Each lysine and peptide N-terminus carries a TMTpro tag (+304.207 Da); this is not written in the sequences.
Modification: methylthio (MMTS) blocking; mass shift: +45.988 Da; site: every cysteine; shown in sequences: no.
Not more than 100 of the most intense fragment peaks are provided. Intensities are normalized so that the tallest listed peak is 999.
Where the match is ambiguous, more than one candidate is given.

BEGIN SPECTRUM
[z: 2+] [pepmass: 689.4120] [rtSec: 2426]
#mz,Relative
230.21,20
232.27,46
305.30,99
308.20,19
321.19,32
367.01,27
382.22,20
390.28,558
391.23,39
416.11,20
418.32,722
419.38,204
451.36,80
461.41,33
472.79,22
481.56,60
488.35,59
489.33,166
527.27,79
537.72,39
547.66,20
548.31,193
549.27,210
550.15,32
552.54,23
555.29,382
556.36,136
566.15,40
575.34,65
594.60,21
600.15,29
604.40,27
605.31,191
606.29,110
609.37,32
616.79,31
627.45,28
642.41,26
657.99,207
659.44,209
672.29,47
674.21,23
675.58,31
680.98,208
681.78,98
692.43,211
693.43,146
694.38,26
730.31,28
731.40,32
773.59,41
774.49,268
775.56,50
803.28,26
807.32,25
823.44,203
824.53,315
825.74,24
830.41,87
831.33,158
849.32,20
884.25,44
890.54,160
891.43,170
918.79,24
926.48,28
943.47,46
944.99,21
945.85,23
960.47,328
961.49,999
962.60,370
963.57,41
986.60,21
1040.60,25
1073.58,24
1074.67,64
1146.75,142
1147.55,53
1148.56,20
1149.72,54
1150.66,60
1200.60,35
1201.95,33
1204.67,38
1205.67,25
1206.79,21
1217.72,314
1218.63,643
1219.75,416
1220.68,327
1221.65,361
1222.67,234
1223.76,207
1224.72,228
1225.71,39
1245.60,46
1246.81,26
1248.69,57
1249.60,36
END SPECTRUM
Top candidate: IHMSGPK
Certainty: 98%
Alternative assignments: none in contention
Mods: only the fixed ones
Molecular formula: C49[13C]14H106N12[15N]4O15S
Monoisotopic mass: 1376.8095 Da
Cleavages seen: 6 of 6
Protein: Neuroblast differentiation-associated protein AHNAK (AHNAK, Q09666)
Organism: Homo sapiens
Fragment assignments:
390.28 a1
418.32 b1
419.38 b1 13C
451.36 y1
527.27 a2
548.31 y2
555.29 b2
556.36 b2 13C
605.31 y3
692.43 y4
823.44 y5
830.41 b5
943.47 y6-NH3
960.47 y6

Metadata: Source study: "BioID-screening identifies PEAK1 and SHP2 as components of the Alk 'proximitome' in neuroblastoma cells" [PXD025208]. Species: Homo sapiens. Conditions of this sample: strain: neuroblastoma cell line expressing inducible ALK-BirA*; material: cells; extract: streptavidin pull-down of biotinylated proteins. Digest: trypsin. For these measurements the instrument was Orbitrap Fusion Lumos and fragmentation was done by CID. Fragment m/z values are accurate only to about 0.5.